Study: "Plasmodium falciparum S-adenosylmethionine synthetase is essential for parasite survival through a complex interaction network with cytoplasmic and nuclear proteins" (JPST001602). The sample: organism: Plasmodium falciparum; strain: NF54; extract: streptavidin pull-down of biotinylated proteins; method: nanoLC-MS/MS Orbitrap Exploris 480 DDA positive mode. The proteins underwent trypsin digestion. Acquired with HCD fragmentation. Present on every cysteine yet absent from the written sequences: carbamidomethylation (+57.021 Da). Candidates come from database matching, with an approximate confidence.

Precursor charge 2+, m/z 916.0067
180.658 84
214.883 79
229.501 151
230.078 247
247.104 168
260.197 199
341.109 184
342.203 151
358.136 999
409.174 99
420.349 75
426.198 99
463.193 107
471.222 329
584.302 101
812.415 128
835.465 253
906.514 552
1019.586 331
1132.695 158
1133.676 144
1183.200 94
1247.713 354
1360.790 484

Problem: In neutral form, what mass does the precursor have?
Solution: 1829.999 Da, which is the difference m/z − 1.00728 multiplied by 2.

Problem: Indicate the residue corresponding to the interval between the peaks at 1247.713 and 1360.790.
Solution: The gap is 113.077, which matches leucine or isoleucine (L/I), residue mass 113.084.

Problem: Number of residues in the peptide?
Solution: Residues: 16.

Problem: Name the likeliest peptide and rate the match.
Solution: DNQILDLIASNNFILK
Est. probability: 0.99

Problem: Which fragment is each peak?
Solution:
230.078  b_2
260.197  y_2
341.109  b_3-NH3
342.203  internal ILD
358.136  b_3
463.193  internal SNNF
471.222  b_4
584.302  b_5
812.415  b_7
835.465  y_7
906.514  y_8
1019.586  y_9
1132.695  y_10
1247.713  y_11
1360.790  y_12

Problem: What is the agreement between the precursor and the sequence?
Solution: Referenced to the computed m/z of 916.0016, the error is +5.5 ppm.